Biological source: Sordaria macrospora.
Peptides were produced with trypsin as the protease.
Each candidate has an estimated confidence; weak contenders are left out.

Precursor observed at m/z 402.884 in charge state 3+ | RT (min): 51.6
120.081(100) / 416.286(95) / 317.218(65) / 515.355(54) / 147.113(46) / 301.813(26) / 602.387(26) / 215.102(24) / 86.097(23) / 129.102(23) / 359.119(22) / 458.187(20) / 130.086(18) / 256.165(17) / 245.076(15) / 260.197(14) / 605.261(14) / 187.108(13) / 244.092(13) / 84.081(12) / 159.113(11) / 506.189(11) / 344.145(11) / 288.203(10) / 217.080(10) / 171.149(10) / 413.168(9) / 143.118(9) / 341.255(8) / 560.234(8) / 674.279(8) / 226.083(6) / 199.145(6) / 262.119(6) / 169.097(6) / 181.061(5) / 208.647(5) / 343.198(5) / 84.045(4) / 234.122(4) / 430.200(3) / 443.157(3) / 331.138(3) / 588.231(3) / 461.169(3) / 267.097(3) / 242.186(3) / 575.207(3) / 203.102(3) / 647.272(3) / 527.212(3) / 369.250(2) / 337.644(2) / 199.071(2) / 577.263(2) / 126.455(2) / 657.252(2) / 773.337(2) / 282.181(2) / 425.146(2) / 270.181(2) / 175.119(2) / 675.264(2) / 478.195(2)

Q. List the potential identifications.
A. VDENFSVVGLK (99%)

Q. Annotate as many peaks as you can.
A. 147.113 = y1 +K | 260.197 = y2 +L | 317.218 = y3 +G | 159.113 = y3 2+ | 416.286 = y4 +V | 208.647 = y4 2+ | 515.355 = y5 +V | 602.387 = y6 +S | 215.102 = b2 +VD | 344.145 = b3 +E | 458.187 = b4 +N | 605.261 = b5 +F | 129.102 = y1-H2O | 130.086 = y1-NH3 | 242.186 = y2-H2O | 588.231 = b5-NH3 | 674.279 = b6-H2O | 675.264 = b6-NH3 | 187.108 = a2 | 577.263 = a5 | 171.149 = int. VV-CO | 199.145 = int. VV | 217.080 = int. DE-CO | 226.083 = int. EN-H2O | 234.122 = int. NF-CO | 244.092 = int. EN | 245.076 = int. DE | 256.165 = int. VVG | 262.119 = int. NF | 270.181 = int. VGL | 343.198 = int. SVVG | 359.119 = int. DEN | 369.250 = int. VVGL | 478.195 = int. ENFS | 506.189 = int. DENF | 84.045 = E-H2O immonium | 84.081 = K-NH3 immonium | 86.097 = L/I immonium | 120.081 = F immonium

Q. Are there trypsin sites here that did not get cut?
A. Count: 0.

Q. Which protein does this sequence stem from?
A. Rieske domain-containing protein (SMACR_09295, A0A8S9A1D5), residues 447 to 457.